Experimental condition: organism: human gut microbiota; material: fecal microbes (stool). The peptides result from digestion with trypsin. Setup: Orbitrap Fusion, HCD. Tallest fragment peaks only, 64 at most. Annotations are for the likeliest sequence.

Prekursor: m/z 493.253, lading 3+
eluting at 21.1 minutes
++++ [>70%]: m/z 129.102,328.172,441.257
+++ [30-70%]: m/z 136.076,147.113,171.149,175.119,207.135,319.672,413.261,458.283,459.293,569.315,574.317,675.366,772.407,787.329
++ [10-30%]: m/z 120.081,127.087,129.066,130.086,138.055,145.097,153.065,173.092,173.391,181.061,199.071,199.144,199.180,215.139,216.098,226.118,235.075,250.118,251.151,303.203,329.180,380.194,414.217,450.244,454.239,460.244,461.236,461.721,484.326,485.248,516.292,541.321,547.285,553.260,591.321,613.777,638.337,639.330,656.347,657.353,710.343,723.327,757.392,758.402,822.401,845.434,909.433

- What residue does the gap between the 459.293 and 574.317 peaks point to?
  Subtraction gives 115.024, which matches the residue mass of aspartate (D) (115.027).

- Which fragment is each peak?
  147.113 is y1+ +K | 303.203 is y3+ +GV | 459.293 is y5+ +GV | 574.317 is y6+ +D | 675.366 is y7+ +T | 822.401 is y8+ +M(+15.99) | 909.433 is y9+ +S | 328.172 is b3+ +RGN | 441.257 is b4+ +I | 569.315 is b5+ +Q | 656.347 is b6+ +S | 129.102 is y1-H2O+ | 130.086 is y1-NH3+ | 657.353 is y7-H2O+ | 329.180 is y7-H2O++ | 758.402 is y8-CH4SO+ | 845.434 is y9-CH4SO+ | 638.337 is b6-H2O+ | 319.672 is b6-H2O++ | 413.261 is a4+ | 541.321 is a5+

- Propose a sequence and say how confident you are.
  RGNIQSM(+15.99)TDGVGVK (0.99)

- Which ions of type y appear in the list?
  y1, y3, y5, y6, y7, y8 and y9.

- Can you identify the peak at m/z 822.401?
  The ion at m/z 822.401 is y8+, corresponding to the last 8 residues (MTDGVGVK), charge 1+.

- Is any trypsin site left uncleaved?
  Cleavage was missed after R1, for a total of 1.